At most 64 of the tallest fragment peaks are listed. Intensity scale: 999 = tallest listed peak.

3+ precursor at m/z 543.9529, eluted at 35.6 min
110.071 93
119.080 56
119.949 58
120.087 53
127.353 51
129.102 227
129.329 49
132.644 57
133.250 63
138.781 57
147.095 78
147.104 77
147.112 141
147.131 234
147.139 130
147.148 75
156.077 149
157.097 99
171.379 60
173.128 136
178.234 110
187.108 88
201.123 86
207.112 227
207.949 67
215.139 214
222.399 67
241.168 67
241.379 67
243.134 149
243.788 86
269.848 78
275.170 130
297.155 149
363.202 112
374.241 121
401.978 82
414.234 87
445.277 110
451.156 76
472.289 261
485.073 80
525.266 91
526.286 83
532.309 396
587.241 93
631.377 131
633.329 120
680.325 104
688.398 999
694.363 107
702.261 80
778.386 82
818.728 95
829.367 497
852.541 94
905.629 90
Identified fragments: 688.398 y7, 829.367 b8, 532.309 y5, 129.102 y1-H2O, 215.139 a2, 243.134 b2, 147.112 y1, 631.377 y6, 275.170 y2, 374.241 y3, 445.277 y4, 694.363 y14^2+, 157.097 GV internal, 525.266 b5-H2O, 187.108 VS internal
Putative IDs:
1. LEGKDDNGIGVSAVQK	0.99
Chemical formula: C68H116N20O26
Theoretical neutral mass: 1628.8370 Da
Precursor error: -0.1 ppm
Backbone bonds with an ion: 9 of 15
Measured neutral mass: 1628.837 Da
Peptide ends: one end was not made by the enzyme
Residues whose order the peaks leave open: L1-E2, G3-G8

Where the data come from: The enzyme used for digestion was trypsin.